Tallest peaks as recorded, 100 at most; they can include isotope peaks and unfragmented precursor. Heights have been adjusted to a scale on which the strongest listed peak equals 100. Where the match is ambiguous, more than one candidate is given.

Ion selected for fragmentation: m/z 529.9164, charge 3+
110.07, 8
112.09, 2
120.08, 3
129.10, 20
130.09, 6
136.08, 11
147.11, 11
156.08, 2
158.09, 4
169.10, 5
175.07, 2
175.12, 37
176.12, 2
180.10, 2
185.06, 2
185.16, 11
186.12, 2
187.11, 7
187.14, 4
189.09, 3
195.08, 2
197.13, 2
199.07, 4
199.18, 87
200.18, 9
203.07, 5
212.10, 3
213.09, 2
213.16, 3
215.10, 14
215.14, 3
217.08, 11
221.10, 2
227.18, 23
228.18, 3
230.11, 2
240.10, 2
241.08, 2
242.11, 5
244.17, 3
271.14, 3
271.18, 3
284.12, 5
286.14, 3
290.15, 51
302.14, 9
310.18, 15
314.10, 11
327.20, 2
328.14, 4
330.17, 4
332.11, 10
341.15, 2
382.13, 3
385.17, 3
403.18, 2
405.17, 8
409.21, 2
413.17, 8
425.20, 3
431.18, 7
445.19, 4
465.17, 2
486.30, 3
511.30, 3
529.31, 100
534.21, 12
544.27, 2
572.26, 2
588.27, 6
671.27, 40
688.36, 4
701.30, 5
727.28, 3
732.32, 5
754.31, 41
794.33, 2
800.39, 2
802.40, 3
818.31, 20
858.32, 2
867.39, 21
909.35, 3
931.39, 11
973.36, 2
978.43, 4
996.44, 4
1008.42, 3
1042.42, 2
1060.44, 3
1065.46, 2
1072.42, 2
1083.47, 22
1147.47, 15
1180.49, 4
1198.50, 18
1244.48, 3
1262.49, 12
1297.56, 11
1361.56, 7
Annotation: 175.12 is y1 +R, 290.15 is y2 +D, 405.17 is y3 +D, 534.21 is y4 +E, 671.27 is y5 +H, 818.31 is y6 +M[Oxidation], 931.39 is y7 +I, 1060.44 is y8 +E, 1147.47 is y9 +S, 1262.49 is y10 +D, 1361.56 is y11 +V, 227.18 is b2 +II, 158.09 is y1-NH3, 754.31 is y6-CH4SO, 867.39 is y7-CH4SO, 996.44 is y8-CH4SO, 1042.42 is y8-H2O, 1083.47 is y9-CH4SO, 1198.50 is y10-CH4SO, 1244.48 is y10-H2O, 1297.56 is y11-CH4SO, 199.18 is a2, 175.07 is internal DS-CO, 185.06 is internal DS-H2O, 185.16 is internal IV-CO, 187.11 is internal VD-CO, 189.09 is internal SE-CO, 199.07 is internal SE-H2O, 203.07 is internal DS, 213.16 is internal IV, 215.10 is internal VD, 217.08 is internal SE, 314.10 is internal DSE-H2O, 330.17 is internal SEI, 332.11 is internal DSE, 382.13 is internal HED, 431.18 is internal VDSE, 445.19 is internal DSEI, 110.07 is imm H, 112.09 is imm R-NH3, 176.12 is y1 isotope, 200.18 is a2 isotope, 228.18 is b2 isotope
Peptide candidates: {"IIVDSEIM[Oxidation]HEDDR": "99%"}
Modified residues: oxidation on M8 | Calculated mass: 1586.7246 Da | Precursor error: +1.7 ppm | Residues whose order the peaks leave open: none

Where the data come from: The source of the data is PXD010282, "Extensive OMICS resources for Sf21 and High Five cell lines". Organisms in this study: Spodoptera frugiperda and Trichoplusia ni. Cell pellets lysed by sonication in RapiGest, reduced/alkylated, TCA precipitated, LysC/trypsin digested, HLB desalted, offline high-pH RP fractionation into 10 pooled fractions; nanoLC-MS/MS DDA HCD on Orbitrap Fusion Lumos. Recorded for this sample: strain: Sf21; material: cells; extract: tryptic peptides, high pH reversed-phase prefractionated; method: MaxQuant Andromeda peak list, HCD FTMS. The protease here was trypsin. Charge deconvolution was applied to those fragments whose charge was readable.